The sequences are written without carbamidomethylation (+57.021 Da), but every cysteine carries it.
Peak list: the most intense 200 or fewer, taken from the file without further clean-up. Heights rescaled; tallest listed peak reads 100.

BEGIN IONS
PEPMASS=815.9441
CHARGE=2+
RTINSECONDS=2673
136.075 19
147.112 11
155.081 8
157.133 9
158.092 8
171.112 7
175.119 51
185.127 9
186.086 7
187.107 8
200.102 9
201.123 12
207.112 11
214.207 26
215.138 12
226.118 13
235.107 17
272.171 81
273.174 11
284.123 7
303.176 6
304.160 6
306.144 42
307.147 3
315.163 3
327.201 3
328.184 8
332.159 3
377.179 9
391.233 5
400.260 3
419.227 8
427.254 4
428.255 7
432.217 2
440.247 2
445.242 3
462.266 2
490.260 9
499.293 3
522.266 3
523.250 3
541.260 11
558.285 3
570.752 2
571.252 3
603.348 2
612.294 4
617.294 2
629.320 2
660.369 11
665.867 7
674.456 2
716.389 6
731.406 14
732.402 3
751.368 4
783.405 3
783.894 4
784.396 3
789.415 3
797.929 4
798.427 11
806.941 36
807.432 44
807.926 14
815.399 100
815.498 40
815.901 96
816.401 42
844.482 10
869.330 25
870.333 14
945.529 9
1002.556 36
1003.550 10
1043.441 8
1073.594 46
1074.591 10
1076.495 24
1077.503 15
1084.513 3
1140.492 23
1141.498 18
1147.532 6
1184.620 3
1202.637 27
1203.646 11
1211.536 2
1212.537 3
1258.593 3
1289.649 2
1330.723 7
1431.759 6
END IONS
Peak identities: 175.12 [y1] | 490.26 [y4] | 603.35 [y5] | 660.37 [y6] | 731.41 [y7] | 844.48 [y8] | 945.53 [y9] | 1002.56 [y10] | 1073.59 [y11] | 1202.64 [y12] | 1330.72 [y13] | 665.87 [y13++] | 1431.76 [y14] | 716.39 [y14++] | 200.10 [b2] | 558.29 [b5] | 629.32 [b6] | 158.09 [y1-NH3] | 1184.62 [y12-H2O] | 284.12 [b3-NH3] | 541.26 [b5-NH3] | 612.29 [b6-NH3] | 806.94 [parent-H2O++] | 807.43 [parent-NH3++] | 157.13 [int IA-CO] | 171.11 [int GL] | 185.13 [int IA] | 201.12 [int TV] | 215.14 [int TI] | 807.93 [parent-NH3++ isotope] | 1074.59 [y11 isotope] | 1203.65 [y12 isotope]
Suggested sequence: QATKEAGTIAGLTVDR [99%]
Modifications: none; Chemical formula: C68H119N21O25; Calculated monoisotopic mass: 1629.8686 Da

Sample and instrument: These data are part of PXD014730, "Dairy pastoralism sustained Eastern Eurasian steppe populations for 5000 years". The peptides come from proteins digested with trypsin. What were the spectra measured on? Q Exactive.